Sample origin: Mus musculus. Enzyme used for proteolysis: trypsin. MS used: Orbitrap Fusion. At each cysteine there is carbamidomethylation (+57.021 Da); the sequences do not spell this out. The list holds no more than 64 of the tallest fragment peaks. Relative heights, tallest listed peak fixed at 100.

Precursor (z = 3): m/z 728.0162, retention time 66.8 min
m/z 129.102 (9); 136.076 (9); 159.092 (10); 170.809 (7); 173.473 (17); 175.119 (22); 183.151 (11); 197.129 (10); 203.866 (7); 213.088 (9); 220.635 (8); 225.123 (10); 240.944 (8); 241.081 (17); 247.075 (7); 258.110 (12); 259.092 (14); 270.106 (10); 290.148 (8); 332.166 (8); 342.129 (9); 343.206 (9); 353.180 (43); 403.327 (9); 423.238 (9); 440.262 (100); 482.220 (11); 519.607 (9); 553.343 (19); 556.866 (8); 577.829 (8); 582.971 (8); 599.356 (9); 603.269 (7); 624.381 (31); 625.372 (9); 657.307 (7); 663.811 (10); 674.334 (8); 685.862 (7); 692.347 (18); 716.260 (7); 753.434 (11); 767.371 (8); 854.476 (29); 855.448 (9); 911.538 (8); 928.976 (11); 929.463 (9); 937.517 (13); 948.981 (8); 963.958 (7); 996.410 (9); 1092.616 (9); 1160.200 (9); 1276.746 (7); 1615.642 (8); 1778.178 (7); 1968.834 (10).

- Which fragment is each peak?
  175.119 y1 | 343.206 y3 | 440.262 y4 | 220.635 y4++ | 553.343 y5 | 624.381 y6 | 753.434 y7 | 854.476 y8 | 692.347 y13++ | 225.123 b2 | 353.180 b3 | 482.220 b4 | 423.238 y4-NH3 | 197.129 a2 | 213.088 internal PD | 241.081 internal EE-H2O | 258.110 internal QE | 259.092 internal EE | 270.106 internal PDG

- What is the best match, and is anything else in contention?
  1) [Gln->pyro-Glu]-QLQEETSPDGIM[Oxidation]TEALPPAR - 0.99